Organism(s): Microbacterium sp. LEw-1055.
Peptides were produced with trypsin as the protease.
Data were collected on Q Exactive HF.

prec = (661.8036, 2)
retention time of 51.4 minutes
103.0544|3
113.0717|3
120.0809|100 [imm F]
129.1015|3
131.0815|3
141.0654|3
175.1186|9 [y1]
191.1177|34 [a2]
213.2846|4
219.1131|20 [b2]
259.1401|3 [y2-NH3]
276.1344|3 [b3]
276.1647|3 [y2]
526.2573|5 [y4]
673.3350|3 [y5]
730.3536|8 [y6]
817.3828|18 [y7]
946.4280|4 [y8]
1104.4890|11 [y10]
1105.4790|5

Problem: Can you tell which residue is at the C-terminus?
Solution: Residue: arginine (R).

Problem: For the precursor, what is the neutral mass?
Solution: 1321.593 Da, from (m/z − 1.00728) × 2.

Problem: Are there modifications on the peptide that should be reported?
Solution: No modification to report.

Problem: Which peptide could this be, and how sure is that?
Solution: FAGTESGFSYTR 99%